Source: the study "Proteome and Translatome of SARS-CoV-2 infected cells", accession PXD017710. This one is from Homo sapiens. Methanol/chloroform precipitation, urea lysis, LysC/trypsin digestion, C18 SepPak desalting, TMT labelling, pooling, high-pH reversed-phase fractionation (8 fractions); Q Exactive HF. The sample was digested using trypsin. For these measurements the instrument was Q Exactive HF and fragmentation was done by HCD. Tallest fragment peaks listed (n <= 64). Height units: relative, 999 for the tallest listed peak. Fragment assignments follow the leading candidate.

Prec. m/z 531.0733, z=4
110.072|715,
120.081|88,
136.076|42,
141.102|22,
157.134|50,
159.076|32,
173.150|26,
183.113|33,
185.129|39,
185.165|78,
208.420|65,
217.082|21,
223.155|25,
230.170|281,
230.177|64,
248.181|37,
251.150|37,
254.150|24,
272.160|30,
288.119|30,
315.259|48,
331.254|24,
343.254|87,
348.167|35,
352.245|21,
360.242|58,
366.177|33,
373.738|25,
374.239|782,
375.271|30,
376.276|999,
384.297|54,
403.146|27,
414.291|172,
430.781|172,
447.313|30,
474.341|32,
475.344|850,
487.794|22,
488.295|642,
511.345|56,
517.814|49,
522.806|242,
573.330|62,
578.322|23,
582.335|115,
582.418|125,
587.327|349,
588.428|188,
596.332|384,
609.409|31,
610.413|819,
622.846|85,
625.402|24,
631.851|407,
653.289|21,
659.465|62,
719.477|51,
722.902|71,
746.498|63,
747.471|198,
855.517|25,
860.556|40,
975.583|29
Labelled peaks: 376.28 -> y1; 475.34 -> y2; 588.43 -> y3; 659.47 -> y4; 746.50 -> y5; 343.25 -> b1; 414.29 -> b2; 511.35 -> b3; 610.41 -> b4; 747.47 -> b5; 374.24 -> b5++; 860.56 -> b6; 430.78 -> b6++; 975.58 -> b7; 488.30 -> b7++; 596.33 -> b9++; 631.85 -> b10++; 522.81 -> b8-H2O++; 587.33 -> b9-H2O++; 622.85 -> b10-H2O++; 722.90 -> b12-H2O++; 315.26 -> a1; 582.42 -> a4; 719.48 -> a5; 157.13 -> int. AI-CO; 159.08 -> int. SA; 185.13 -> int. AI; 217.08 -> int. SE; 223.16 -> int. HI-CO; 251.15 -> int. HI; 254.15 -> int. AIS-H2O; 272.16 -> int. AIS; 288.12 -> int. SEA; 366.18 -> int. HID; 403.15 -> int. DSEA; 110.07 -> imm. H; 230.17 -> whole tag
Peptide candidates:
1. [TMT6plex]-IAPVHIDSEAISALVK[TMT6plex]	0.99
Chemical formula: C91[13C]8H167N21[15N]2O27; Calculated mass: 2120.2611 Da; Bonds covered: 14 of 15; Neutral mass: 2120.264 Da; Residues whose order the peaks leave open: S8-E9